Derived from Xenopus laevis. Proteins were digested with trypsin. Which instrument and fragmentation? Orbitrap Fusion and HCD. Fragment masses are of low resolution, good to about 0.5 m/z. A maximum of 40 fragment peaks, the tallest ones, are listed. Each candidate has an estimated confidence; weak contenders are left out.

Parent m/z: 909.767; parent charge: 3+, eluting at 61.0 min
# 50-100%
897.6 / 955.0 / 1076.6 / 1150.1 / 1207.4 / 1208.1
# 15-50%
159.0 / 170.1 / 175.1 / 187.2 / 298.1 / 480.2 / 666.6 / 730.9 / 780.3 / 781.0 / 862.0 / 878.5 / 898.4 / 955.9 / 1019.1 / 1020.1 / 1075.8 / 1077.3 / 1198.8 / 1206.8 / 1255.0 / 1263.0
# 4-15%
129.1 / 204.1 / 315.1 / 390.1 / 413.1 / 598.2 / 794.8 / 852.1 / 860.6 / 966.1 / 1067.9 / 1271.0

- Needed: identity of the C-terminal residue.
  Arginine (R).

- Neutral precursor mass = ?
  It is 2726.279 Da, since (m/z − 1.00728) × 3 gives that value.

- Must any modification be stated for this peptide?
  No modifications to list.

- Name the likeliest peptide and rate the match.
  WQDFNQDAYVGATVVRPGQDAYAR, 99%

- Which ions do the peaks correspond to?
  175.1 y(1); 480.2 y(4); 780.3 y(7); 730.9 y(14)^2; 862.0 y(16)^2; 897.6 y(17)^2; 955.0 y(18)^2; 1019.1 y(19)^2; 1075.8 y(20)^2; 1207.4 y(22)^2; 1271.0 y(23)^2; 315.1 b(2); 413.1 b(3)-NH3; 298.1 b(2)-NH3 or y(5)^2; 159.0 Imm-W

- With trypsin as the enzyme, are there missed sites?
  None.

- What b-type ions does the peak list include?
  b2.

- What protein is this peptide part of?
  Polypeptide N-acetylgalactosaminyltransferase (galnt2.L, A0A8J1KN09), residues 67 to 90; number of other genes with the same peptide: 1.